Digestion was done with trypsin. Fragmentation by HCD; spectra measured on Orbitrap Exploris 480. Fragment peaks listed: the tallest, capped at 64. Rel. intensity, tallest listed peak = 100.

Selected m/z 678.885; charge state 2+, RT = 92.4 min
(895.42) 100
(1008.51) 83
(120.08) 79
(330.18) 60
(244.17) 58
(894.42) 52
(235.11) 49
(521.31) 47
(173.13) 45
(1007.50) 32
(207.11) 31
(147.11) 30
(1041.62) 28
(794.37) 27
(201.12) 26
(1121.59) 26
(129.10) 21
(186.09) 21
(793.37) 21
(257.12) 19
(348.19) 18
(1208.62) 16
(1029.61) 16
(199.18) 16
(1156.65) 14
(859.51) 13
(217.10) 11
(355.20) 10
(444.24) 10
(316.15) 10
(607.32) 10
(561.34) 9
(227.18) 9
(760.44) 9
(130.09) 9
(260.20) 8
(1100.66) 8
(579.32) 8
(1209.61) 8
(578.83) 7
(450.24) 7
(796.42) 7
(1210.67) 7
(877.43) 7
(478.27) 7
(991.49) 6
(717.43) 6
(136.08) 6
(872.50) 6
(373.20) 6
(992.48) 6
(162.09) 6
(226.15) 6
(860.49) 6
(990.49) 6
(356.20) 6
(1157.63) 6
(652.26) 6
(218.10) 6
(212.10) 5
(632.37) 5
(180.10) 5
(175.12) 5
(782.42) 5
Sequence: ANAAGLVQAGMILK
Confidence: good
Chemical formula: C59H105N17O17S
Theoretical neutral mass: 1355.7595 Da
Share of listed intensity explained: 16%
Backbone bonds with an ion: 9 of 13
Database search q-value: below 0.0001
Labelled peaks: y1 147.11 | y2 260.20 | y5 561.34 | y6 632.37 | y7 760.44 | y8 859.51 | y10 1029.61 | y11 1100.66 | b2 186.09 | b3 257.12 | b9 796.42 | b13 1210.67 | y1-H2O 129.10 | y1-NH3 130.09 | b7-H2O 579.32
Likely co-fragmented peptide: FSILTDAYAEPK (2+), giving b2 235.11 | y2 244.17 | b3 348.19 | y4 444.24 | y7 793.37 | y8 894.42 | y9 1007.50